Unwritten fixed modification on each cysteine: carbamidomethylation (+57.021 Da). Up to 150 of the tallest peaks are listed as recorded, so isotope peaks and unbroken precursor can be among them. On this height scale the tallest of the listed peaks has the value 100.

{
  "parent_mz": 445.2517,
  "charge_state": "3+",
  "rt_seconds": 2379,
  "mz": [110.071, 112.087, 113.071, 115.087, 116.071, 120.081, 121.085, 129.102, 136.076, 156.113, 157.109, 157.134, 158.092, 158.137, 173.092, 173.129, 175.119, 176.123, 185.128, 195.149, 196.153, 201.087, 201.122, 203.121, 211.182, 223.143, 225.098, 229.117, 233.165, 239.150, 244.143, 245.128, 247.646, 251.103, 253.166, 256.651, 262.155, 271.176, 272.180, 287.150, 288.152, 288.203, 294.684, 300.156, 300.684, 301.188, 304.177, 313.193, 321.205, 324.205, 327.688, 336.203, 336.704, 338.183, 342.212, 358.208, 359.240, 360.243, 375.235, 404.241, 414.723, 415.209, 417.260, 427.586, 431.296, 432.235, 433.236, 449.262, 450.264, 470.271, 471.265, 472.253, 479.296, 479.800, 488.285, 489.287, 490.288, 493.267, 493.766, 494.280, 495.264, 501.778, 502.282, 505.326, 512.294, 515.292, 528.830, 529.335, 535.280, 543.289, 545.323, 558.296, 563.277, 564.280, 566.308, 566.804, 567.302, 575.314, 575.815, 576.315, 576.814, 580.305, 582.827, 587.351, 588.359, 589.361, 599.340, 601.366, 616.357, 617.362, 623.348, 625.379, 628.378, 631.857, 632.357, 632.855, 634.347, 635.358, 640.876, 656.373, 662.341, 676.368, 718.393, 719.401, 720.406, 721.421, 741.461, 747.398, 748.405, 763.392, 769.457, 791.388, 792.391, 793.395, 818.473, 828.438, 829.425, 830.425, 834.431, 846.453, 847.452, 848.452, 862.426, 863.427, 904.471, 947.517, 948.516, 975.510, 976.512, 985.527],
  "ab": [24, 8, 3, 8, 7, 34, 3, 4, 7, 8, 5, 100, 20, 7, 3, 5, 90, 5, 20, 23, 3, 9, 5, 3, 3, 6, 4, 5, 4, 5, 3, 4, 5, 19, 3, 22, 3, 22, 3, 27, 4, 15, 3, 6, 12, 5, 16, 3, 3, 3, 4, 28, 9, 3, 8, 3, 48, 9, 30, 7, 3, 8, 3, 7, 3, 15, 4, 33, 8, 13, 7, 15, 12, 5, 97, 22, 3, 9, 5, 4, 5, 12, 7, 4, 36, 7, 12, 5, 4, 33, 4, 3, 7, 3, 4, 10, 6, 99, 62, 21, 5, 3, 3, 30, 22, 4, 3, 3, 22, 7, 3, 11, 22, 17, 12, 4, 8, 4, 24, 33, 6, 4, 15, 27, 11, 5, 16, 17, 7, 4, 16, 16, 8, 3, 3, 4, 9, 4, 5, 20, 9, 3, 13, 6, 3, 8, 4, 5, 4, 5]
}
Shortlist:
- ALFRQMVEAIR | 0.99
Mods: none | Calculated mass: 1332.7336 Da | Explained intensity: 58% | Precursor neutral mass: 1332.733 Da
Fragment matches:
157.134	a(2)
575.314	y(9)++
488.285	y(4)
175.119	y(1)
575.815	y(9)++ 13C
359.240	y(3)
120.081	imm. F
587.351	y(5)
719.401	a(6)
616.357	b(5)
489.287	y(4) 13C
588.359	a(5)
271.176	y(2)-NH3
576.315	y(9)++ 13C2
185.128	b(2)
158.092	y(1)-NH3
747.398	b(6)
631.857	y(10)++
304.177	internal FR
718.393	y(6)
288.203	y(2)
432.235	internal FRQ
470.271	y(4)-H2O
632.357	y(10)++ 13C
501.778	y(8)++
720.406	a(6) 13C
566.804	y(9)-NH3++
201.087	internal EA
360.243	y(3) 13C
493.267	y(8)-NH3++
342.212	y(3)-NH3
947.517	a(8)
112.087	imm. R-NH3
158.137	a(2) 13C
617.362	b(5) 13C
563.277	internal FRQM
748.405	b(6) 13C
502.282	y(8)++ 13C
567.302	y(9)-NH3++ 13C
300.156	internal VEA
201.122	internal VE-CO
229.117	internal VE
576.814	y(9)++ 13C3
176.123	y(1) 13C
493.766	y(8)-NH3++ 13C
157.109	y(1)-H2O
975.510	b(8)
985.527	y(8)-NH3
566.308	y(9)-H2O++
632.855	y(10)++ 13C2
545.323	internal LFRQ
589.361	a(5) 13C
433.236	internal FRQ 13C
948.516	a(8) 13C
976.512	b(8) 13C
828.438	y(7)-H2O
121.085	imm. F 13C
173.092	internal EA-CO
417.260	internal LFR
414.723	y(7)-H2O++
490.288	y(4) 13C2
564.280	internal FRQM 13C
623.348	y(10)-NH3++
272.180	y(2)-NH3 13C

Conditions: Recorded for this sample: run type: standard. The fragments were produced by HCD. Material: synthetic peptides.